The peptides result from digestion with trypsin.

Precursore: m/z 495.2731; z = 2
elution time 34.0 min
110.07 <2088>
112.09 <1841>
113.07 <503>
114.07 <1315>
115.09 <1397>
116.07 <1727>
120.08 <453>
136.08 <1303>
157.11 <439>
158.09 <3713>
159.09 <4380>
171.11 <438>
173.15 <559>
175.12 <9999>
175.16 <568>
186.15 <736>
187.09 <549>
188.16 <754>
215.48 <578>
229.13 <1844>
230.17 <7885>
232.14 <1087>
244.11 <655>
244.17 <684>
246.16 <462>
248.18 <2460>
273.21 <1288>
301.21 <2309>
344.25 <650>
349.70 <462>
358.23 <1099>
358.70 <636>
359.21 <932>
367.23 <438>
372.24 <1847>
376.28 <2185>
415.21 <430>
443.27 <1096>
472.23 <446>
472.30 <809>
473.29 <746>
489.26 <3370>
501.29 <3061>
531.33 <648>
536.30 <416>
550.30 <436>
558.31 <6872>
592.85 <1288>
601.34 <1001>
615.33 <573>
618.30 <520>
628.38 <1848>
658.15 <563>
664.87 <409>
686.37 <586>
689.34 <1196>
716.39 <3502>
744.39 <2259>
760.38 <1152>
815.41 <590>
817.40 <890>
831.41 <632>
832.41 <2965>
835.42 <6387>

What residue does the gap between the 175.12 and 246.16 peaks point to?
A gap of 71.04 fits alanine (A), residue mass 71.04.

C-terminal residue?
R, that is, arginine.

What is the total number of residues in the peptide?
7 residues long.

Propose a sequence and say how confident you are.
(+229.16)-AAEGWAR
How sure: confident, 99%

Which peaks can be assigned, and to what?
175.12 y(1) | 230.17 intact tag | 558.31 b(4) | 159.09 imm(W) | 158.09 y(1)-NH3 | 716.39 a(5) | 489.26 y(4) | 501.29 b(3) | 301.21 b(1) | 744.39 b(5) | 372.24 b(2) | 229.13 y(2)-NH3 | 112.09 imm(R-NH3) | 273.21 a(1) | 689.34 y(6) | 473.29 a(3) | 244.11 internal GW | 344.25 a(2) | 618.30 y(5) | 246.16 y(2) | 472.23 y(4)-NH3 | 157.11 y(1)-H2O | 415.21 y(3)-NH3

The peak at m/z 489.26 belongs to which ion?
m/z 489.26 is labelled y(4), which refers to the last 4 residues (GWAR), charge 1+.